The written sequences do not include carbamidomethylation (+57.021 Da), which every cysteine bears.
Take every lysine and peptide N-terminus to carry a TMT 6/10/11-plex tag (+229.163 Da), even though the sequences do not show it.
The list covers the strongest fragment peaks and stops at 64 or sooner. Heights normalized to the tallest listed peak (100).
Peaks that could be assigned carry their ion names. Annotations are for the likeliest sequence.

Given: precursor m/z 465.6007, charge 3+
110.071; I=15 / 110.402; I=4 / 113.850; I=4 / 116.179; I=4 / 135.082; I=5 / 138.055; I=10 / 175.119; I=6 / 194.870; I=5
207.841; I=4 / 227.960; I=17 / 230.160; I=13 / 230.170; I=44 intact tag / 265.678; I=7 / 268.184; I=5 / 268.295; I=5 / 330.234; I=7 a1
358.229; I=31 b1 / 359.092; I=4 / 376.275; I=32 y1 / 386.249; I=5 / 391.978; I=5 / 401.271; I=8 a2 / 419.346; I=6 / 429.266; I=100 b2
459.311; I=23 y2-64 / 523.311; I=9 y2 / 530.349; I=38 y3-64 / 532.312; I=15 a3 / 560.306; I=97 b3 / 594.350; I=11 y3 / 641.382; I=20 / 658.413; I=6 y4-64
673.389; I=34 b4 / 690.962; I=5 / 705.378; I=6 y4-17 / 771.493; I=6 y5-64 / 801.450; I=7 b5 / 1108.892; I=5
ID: QAMLQAM(ox)K (prob. 99%)
Mods: oxidation on M7; Molecular formula: C54[13C]8H109N13[15N]2O16S2; Mass error: -1.8 ppm; Intensity explained: 76%; Bonds covered: 7 of 7; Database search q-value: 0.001

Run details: Organism(s): Drosophila melanogaster. Sample details: material: embryos; time: 18-24 h after egg laying; extract: anti-HA immunoprecipitation; mixed conditions: BRWD3-HA IP and Oregon-R control IP, 3 replicates each. Proteins were digested with trypsin. Measured on Orbitrap Fusion (HCD).